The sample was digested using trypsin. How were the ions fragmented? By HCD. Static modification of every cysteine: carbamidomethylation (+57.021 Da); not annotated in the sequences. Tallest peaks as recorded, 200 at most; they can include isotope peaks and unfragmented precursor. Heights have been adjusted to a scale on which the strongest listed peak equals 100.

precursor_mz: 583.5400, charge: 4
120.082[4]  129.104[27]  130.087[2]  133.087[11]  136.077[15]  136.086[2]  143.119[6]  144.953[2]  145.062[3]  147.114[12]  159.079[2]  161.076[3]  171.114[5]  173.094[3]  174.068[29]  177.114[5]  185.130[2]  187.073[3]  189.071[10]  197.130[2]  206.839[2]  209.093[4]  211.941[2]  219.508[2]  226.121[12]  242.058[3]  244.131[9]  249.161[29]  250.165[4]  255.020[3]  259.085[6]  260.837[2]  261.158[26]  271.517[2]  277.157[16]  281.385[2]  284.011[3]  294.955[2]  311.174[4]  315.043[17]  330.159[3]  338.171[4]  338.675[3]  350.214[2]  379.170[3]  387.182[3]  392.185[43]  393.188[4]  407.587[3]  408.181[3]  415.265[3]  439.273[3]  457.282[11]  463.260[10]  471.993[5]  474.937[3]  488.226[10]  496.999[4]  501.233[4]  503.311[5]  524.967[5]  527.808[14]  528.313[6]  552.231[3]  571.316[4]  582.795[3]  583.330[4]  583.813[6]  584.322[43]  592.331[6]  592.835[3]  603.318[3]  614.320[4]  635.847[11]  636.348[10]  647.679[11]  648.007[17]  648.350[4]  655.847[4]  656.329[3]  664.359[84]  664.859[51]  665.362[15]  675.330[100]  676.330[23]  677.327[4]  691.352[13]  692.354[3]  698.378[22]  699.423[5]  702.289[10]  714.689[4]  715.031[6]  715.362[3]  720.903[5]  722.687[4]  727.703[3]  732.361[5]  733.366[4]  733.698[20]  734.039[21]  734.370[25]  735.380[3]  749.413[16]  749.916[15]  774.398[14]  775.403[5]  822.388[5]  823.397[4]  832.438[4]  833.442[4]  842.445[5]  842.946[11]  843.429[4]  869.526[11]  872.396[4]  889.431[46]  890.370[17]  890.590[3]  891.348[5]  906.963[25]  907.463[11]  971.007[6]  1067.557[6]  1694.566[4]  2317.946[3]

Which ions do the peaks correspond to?
y(1) +K (147.114), y(2) +N (261.158), y(4) +PV (457.282), y(6) +KN (699.423), y(6)^2+ (350.214), y(8) +GI (869.526), y(10)^2+ +GQ (527.808), y(11)^2+ +E (592.331), y(12)^2+ +S (635.847), y(13)^2+ +G (664.359), y(14)^2+ +L (720.903), y(15)^2+ +G (749.413), y(17)^2+ +GE (842.445), y(18)^2+ +E (906.963), y(19)^2+ +K (971.007), y(19)^3+ (647.679), y(1)-H2O (129.104), y(1)-NH3 (130.087), y(2)-NH3 (244.131), y(4)-H2O (439.273), y(13)-NH3^2+ (655.847), y(17)-H2O^2+ (833.442), b(4)-H2O (501.233), internal NPV (311.174), y(10)^2+ iso1 (528.313), y(11)^2+ iso1 (592.835), y(12)^2+ iso1 (636.348), y(13)^2+ iso1 (664.859), y(13)^2+ iso2 (665.362), y(15)^2+ iso1 (749.916), y(17)^2+ iso1 (842.946), y(18)^2+ iso1 (907.463)

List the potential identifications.
M[Oxidation]GWKEGEGLGSEGQGIKNPVNK (0.85)

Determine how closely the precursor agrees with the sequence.
The computed m/z is 583.5404; the error is therefore -0.7 ppm.